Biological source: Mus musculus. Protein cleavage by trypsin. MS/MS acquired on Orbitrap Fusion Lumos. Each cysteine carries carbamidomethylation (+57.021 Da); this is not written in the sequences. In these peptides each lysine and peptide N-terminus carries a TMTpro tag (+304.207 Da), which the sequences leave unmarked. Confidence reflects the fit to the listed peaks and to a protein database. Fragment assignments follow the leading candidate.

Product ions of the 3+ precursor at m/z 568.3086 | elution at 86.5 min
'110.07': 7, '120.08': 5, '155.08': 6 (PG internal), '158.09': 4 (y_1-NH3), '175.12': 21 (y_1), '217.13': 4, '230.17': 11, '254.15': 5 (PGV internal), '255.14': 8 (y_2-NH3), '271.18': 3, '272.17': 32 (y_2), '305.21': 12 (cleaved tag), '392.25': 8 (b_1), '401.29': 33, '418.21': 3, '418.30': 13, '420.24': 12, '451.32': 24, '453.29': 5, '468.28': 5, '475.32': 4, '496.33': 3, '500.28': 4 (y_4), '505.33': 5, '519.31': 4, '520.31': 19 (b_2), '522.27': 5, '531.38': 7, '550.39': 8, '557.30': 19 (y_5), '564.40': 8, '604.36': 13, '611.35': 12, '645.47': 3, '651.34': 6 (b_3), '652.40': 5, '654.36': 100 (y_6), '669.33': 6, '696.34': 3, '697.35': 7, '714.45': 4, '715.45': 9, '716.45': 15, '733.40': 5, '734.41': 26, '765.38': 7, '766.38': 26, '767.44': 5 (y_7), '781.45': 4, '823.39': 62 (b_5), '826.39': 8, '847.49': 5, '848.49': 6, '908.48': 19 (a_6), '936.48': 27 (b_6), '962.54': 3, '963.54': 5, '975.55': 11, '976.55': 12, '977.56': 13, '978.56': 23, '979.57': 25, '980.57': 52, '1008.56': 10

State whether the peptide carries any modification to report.
No modification to report.

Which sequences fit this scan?
SQMDGLIPGVEPR (secure)

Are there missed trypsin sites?
No missed sites.

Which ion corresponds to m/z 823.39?
At m/z 823.39 the ion is b_5, which denotes the first 5 residues (SQMDG), charge 1+.

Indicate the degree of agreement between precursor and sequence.
The calculated m/z is 568.3088, so the error is -0.3 ppm.